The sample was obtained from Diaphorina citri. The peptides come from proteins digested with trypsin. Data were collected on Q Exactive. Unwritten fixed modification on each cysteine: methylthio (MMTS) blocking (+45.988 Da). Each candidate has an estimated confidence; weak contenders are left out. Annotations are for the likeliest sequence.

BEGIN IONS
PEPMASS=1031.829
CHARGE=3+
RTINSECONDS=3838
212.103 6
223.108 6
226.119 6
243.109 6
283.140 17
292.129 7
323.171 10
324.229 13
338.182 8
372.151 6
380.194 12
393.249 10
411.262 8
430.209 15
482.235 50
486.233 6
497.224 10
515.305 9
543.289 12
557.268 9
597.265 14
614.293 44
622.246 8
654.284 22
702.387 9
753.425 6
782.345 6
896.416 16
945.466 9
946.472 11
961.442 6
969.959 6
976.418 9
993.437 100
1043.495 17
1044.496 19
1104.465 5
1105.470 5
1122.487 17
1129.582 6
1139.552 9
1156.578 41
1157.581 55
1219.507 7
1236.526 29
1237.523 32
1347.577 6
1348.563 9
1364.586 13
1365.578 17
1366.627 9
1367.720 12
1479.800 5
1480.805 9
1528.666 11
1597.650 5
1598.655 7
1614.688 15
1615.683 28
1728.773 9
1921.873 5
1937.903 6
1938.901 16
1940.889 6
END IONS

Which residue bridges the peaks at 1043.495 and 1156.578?
The interval measures 113.083 and matches leucine or isoleucine (L/I), residue mass 113.084.

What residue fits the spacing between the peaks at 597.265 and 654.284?
The gap is 57.019, which matches glycine (G), residue mass 57.021.

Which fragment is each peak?
338.182 y2, 482.235 y4, 597.265 y5, 654.284 y6, 782.345 y7, 993.437 y9, 497.224 y9++, 1122.487 y10, 1236.526 y11, 1364.586 y12, 1614.688 y14, 1937.903 y17, 380.194 b4, 614.293 b6, 1043.495 b10, 1156.578 b11, 1479.800 b14, 976.418 y9-NH3, 1104.465 y10-H2O, 1219.507 y11-NH3, 1597.650 y14-NH3, 1139.552 b11-NH3, 212.103 internal-PN, 226.119 internal-PQ, 243.109 internal-QN, 283.140 internal-PGQ, 292.129 internal-QY, 323.171 internal-PPQ, 324.229 internal-IPI, 372.151 internal-QNE, 411.262 internal-PIIS, 430.209 internal-PGQF, 486.233 internal-PPQY, 702.387 internal-PIISYQ, 1044.496 b10 iso1, 1105.470 y10-H2O iso1, 1157.581 b11 iso1, 1237.523 y11 iso1, 1480.805 b14 iso1, 1598.655 y14-NH3 iso1, 1615.683 y14 iso1

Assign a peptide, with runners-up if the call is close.
GPPQYAPGQFIPIISYQNEPNQGDGSYR, high